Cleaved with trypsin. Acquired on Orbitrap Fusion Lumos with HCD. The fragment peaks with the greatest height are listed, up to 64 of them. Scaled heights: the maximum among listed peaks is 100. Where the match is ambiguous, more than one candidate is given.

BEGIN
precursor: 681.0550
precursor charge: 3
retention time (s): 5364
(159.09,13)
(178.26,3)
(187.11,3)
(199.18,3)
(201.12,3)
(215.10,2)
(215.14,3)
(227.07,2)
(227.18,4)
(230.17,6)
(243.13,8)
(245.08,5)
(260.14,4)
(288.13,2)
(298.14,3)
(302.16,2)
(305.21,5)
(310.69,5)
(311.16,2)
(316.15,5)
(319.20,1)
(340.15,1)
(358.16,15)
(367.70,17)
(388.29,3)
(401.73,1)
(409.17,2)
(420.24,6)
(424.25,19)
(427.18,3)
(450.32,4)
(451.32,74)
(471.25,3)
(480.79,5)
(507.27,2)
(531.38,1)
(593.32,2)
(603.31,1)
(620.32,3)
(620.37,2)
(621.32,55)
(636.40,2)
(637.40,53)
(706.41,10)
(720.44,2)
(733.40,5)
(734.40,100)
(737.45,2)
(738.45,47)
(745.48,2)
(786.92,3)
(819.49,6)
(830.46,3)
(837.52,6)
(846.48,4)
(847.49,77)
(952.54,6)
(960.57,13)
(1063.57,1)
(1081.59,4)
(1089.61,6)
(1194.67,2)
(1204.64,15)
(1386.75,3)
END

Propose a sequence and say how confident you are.
[TMTpro]-DSNLLLEDVTWK[TMTpro]
How sure: secure

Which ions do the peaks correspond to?
734.40	b4
847.49	b5
451.32	y1
621.32	b3
637.40	y2
738.45	y3
358.16	internal LED
1204.64	b8
159.09	immonium W
960.57	b6
706.41	a4
243.13	internal LE
420.24	b1
952.54	y5
819.49	a5
1089.61	b7
837.52	y4
310.69	y2-NH3++
245.08	internal ED
305.21	whole tag
316.15	internal DVT
1081.59	y6
227.18	internal LL
260.14	internal TW-CO
199.18	internal LL-CO
187.11	internal DV-CO
1386.75	b10-H2O
201.12	internal VT
471.25	internal LLED
298.14	internal DVT-H2O
215.14	internal LE-CO
830.46	b5-NH3
507.27	b2
227.07	internal ED-H2O
288.13	internal TW
720.44	y3-H2O
593.32	a3
1194.67	y7
215.10	internal DV
620.37	y2-NH3
603.31	b3-H2O
1063.57	y6-H2O
319.20	y2++
340.15	internal LED-H2O

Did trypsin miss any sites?
None present.

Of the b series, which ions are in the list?
b1, b2, b3, b4, b5, b6, b7 and b8.

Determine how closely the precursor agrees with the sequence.
The mass error is +2.1 ppm, as the calculated m/z is 681.0536.